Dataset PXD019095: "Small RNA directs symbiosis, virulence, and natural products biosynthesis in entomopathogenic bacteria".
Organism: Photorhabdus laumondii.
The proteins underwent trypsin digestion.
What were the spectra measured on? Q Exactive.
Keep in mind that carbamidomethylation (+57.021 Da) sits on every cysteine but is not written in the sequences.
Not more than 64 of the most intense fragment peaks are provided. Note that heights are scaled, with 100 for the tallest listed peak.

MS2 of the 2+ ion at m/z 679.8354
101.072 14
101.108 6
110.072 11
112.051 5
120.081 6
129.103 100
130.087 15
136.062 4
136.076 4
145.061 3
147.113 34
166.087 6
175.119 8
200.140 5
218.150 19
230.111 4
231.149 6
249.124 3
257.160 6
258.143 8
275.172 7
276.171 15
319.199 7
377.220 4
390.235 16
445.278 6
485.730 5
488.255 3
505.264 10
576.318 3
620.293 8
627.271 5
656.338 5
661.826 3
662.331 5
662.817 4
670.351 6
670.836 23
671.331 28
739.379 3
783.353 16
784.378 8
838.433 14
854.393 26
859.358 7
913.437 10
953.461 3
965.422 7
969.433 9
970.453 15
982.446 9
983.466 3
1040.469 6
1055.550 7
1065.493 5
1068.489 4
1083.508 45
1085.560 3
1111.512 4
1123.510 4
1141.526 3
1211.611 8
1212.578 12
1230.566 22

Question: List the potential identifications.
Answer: KFTQAYN[Deamidated]DATAK
ID confidence: 98%

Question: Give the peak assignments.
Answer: 147.113 is y1; 218.150 is y2; 319.199 is y3; 390.235 is y4; 620.293 is y6; 783.353 is y7; 982.446 is y9; 1230.566 is y11; 276.171 is b2; 377.220 is b3; 576.318 is b5; 739.379 is b6; 969.433 is b8; 1040.469 is b9; 1141.526 is b10; 129.103 is y1-H2O; 130.087 is y1-NH3; 200.140 is y2-H2O; 965.422 is y9-NH3; 1065.493 is y10-H2O; 488.255 is b4-NH3; 1123.510 is b10-H2O; 101.108 is a1; 670.836 is p-H2O++; 230.111 is internal-TQ; 249.124 is internal-FT; 101.072 is Q immonium; 120.081 is F immonium; 136.076 is Y immonium; 671.331 is p-H2O++ M+1; 983.466 is y9 M+1

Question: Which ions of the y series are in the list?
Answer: y1, y2, y3, y4, y6, y7, y9 and y11.

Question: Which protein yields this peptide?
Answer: DUF945 family protein (GPY51_03915, A0A6L9JGS7), residues 302 to 313.

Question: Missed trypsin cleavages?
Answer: The sequence shows 1: after K1.